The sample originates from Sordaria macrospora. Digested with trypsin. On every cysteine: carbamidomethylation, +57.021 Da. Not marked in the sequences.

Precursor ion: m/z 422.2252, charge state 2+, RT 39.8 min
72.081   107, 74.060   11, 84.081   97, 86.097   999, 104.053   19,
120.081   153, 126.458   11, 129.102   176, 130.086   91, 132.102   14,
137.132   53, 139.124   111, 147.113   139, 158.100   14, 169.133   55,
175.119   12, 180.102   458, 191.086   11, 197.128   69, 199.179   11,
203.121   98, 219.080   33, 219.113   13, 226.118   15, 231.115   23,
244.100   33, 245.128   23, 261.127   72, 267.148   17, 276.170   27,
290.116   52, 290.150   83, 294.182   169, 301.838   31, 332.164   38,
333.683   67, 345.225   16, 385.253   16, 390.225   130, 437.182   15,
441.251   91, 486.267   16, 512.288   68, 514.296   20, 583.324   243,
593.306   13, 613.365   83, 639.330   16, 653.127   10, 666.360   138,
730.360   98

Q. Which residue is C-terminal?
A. Lysine, written K.

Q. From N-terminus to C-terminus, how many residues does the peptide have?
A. 7 residues long.

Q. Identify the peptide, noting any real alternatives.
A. IM[+15.9949]AAFFK [99%]

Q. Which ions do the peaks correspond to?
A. imm K-NH3 84.08 | imm L/I 86.10 | imm M 104.05 | imm F 120.08 | y1-H2O 129.10 | y1-NH3 130.09 | y1 147.11 | internal-M[+15.9949]A-CO 191.09 | b2-CH4SO 197.13 | internal-M[+15.9949]A 219.08 | internal-AF 219.11 | b2 261.13 | y2-H2O 276.17 | internal-M[+15.9949]AA 290.12 | internal-AAF 290.15 | y2 294.18 | b3 332.16 | precursor-CH4SO++ 390.23 | internal-M[+15.9949]AAF 437.18 | y3 441.25 | y4 512.29 | y5 583.32 | y6-CH4SO 666.36 | y6 730.36

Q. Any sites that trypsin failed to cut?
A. Count: 0.

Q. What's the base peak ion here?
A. m/z 86.097 represents imm L/I, namely the immonium ion of leucine or isoleucine.